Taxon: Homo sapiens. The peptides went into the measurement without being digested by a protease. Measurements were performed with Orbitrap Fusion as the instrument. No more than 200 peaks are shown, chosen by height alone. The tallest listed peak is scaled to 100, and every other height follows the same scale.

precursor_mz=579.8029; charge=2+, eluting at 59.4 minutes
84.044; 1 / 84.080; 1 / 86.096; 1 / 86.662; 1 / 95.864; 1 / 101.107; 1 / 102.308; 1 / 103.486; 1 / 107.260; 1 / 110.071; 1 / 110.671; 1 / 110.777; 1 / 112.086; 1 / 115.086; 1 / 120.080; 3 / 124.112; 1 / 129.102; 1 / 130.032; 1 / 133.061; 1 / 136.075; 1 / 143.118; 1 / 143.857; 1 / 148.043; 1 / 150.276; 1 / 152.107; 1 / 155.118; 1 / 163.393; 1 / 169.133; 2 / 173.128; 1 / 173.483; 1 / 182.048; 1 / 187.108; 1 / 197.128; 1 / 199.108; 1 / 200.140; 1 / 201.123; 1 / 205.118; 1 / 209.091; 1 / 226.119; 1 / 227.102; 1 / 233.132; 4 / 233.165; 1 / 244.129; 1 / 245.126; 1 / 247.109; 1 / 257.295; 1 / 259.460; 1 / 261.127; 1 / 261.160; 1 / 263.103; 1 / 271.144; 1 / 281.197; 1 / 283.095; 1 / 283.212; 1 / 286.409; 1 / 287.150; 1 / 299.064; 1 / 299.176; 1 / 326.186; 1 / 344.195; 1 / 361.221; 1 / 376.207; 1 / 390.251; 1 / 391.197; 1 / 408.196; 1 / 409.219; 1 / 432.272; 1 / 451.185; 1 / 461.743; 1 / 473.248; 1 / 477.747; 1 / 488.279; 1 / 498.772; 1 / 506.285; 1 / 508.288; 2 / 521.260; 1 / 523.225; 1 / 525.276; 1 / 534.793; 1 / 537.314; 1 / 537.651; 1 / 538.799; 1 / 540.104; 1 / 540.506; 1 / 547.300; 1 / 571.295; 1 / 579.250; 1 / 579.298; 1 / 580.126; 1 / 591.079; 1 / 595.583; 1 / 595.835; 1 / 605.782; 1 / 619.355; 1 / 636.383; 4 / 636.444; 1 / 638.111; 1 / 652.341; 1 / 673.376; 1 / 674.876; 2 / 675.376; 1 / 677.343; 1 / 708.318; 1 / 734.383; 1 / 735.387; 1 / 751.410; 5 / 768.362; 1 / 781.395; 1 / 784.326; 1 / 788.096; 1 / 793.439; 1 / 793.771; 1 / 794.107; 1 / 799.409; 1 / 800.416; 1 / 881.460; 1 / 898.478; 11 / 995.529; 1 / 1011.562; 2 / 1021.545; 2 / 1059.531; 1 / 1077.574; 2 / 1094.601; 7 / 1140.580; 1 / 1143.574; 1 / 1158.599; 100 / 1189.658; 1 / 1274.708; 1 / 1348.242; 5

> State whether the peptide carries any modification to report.
Yes. On the peptide: oxidation on M1.

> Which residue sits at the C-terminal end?
Valine (V).

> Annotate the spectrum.
205.118 y2; 361.221 y3; 508.288 y4; 636.383 y5; 751.410 y6; 376.207 y6(2+); 898.478 y7; 1011.562 y8; 506.285 y8(2+); 261.127 b2; 408.196 b3; 523.225 b4; 477.747 b7(2+); 521.260 b8(2+); 187.108 y2-18; 344.195 y3-17; 619.355 y5-17; 734.383 y6-17; 881.460 y7-17; 197.128 b2-64; 233.132 a2; 571.295 prec-17(2+); 1158.599 prec; 391.197 internal FDK; 432.272 internal KFR; 547.300 internal DKFR; 84.080 imm(K-17); 86.096 imm(L/I); 101.107 imm(K); 112.086 imm(R-17); 120.080 imm(F); 735.387 y6-17 iso1

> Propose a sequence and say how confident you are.
M(+15.99)LFDKFRSV, probability 0.99

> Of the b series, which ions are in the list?
b2, b3, b4, b7 and b8.

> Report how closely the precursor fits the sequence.
Error in ppm: +0.8 (calculated m/z 579.8024).

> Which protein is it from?
GATOR1 complex protein NPRL3 (NPRL3, Q12980), residues 542 to 550.

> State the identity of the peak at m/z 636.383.
Peak m/z 636.383 -> y5: the last 5 residues (KFRSV), charge 1+.